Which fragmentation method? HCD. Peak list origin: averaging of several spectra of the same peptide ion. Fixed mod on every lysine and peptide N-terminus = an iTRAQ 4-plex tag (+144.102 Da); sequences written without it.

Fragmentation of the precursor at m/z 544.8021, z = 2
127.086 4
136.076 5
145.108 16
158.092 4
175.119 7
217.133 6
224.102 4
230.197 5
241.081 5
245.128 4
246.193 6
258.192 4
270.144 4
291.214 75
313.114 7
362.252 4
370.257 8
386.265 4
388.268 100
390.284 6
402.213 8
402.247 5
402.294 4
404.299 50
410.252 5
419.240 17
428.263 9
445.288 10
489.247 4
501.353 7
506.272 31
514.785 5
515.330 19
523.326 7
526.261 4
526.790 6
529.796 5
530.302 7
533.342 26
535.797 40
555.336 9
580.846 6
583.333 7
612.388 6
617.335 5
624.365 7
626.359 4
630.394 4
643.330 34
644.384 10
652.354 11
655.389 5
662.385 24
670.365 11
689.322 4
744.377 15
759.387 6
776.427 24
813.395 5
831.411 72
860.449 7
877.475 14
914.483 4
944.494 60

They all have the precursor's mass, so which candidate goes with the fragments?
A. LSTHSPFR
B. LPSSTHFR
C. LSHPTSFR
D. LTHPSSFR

(A)
Match counts for b and y ions: 10 for A, 4 for B, 5 for C and 4 for D.

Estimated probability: 0.99
Peak labels:
831.411,y7
535.797,precursor-H2O²⁺
643.330,y5
506.272,y4
419.240,y3
145.108,whole tag
744.377,y6
652.354,b5-H2O
670.365,b5
555.336,a4
428.263,b3-H2O
402.213,y3-NH3
583.333,b4
175.119,y1
813.395,y7-H2O
230.197,a1
245.128,y4-NH3²⁺
489.247,y4-NH3
158.092,y1-NH3
914.483,b7
258.192,b1